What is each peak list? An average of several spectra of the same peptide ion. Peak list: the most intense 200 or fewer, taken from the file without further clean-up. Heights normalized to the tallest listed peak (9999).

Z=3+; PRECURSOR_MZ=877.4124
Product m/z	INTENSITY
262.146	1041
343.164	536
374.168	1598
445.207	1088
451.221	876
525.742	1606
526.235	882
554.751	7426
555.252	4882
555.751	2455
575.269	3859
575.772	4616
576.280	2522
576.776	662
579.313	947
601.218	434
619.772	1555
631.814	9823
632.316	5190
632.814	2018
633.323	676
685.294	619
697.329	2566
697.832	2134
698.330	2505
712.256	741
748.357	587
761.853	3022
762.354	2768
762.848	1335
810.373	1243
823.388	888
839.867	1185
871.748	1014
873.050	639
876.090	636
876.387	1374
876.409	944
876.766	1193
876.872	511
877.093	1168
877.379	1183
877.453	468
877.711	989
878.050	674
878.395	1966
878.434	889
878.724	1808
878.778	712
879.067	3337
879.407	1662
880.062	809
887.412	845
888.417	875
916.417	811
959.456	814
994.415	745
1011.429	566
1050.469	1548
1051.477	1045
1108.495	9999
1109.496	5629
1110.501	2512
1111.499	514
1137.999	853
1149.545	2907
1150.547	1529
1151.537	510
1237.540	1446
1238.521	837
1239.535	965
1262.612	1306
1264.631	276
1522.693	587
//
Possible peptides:
- RADIQSDTYVLMEPGMDEAFVSR: 99%
Chemical formula: C112H176N30O39S2
Bonds covered: 11 of 22
Interpreted peaks: 262.146 y2, 343.164 b3, 374.168 internal LME, 525.742 b9²⁺, 526.235 b9²⁺ iso1, 554.751 y10²⁺, 555.252 y10²⁺ iso1, 555.751 y10²⁺ iso2, 575.269 b10²⁺, 575.772 b10²⁺ iso1, 576.280 b10²⁺ iso2, 576.776 b10²⁺ iso3, 579.313 y5, 601.218 internal PGMDEA, 631.814 b11²⁺, 632.316 b11²⁺ iso1, 632.814 b11²⁺ iso2, 633.323 b11²⁺ iso3, 697.329 b12²⁺, 697.832 b12²⁺ iso1, 698.330 b12²⁺ iso2, 761.853 b13²⁺, 762.354 b13²⁺ iso1, 762.848 b13²⁺ iso2, 810.373 b14²⁺, 823.388 y7, 871.748 parent-NH3³⁺, 887.412 b8, 888.417 b8 iso1, 994.415 y9-NH3, 1011.429 y9, 1050.469 b9, 1051.477 b9 iso1, 1108.495 y10, 1109.496 y10 iso1, 1110.501 y10 iso2, 1111.499 y10 iso3, 1149.545 b10, 1150.547 b10 iso1, 1151.537 b10 iso2, 1237.540 y11, 1262.612 b11, 1522.693 b13

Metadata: Sample: Zea mays. The peptide ions were fragmented by CID.